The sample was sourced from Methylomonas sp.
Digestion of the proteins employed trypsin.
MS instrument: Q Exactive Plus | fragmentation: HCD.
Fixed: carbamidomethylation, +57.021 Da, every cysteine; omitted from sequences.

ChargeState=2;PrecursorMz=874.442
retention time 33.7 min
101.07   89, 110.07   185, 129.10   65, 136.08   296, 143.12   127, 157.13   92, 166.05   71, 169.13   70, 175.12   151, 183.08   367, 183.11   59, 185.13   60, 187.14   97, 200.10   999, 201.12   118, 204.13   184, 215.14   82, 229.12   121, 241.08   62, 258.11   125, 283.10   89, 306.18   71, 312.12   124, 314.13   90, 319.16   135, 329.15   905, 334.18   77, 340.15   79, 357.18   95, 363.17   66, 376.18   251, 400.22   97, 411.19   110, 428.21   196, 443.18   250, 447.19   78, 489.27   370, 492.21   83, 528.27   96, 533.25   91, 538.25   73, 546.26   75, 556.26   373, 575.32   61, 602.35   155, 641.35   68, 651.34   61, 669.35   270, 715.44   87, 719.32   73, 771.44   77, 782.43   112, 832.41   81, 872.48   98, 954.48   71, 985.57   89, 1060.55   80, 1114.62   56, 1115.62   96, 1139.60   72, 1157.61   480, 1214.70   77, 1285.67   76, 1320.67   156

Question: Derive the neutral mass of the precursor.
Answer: The m/z less the proton mass (1.00728), all multiplied by 2, is 1746.869 Da.

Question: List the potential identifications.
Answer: AQEVYPSEELILGN[Deamidated]GK, 99%

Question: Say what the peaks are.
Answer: Q immonium at 101.07, y1-H2O at 129.10, Y immonium at 136.08, b2-NH3 at 183.08, b2 at 200.10, internal EV-CO at 201.12, y2 at 204.13, internal EV at 229.12, internal QE at 258.11, b3-NH3 at 312.12, internal PSE at 314.13, y3 at 319.16, b3 at 329.15, internal QEV at 357.18, y4 at 376.18, a4 at 400.22, b4-NH3 at 411.19, b4 at 428.21, internal PSEE at 443.18, y5 at 489.27, internal PSEEL at 556.26, y6 at 602.35, internal PSEELI at 669.35, y7 at 715.44, y10 at 1060.55, y11-H2O at 1139.60, y11 at 1157.61, y12 at 1320.67

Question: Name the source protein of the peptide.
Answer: CRISPR-associated protein Csy3 (A1507_15425, A0A177N915, Methylomonas koyamae), residues 220 to 235 (shared; other genes: 1).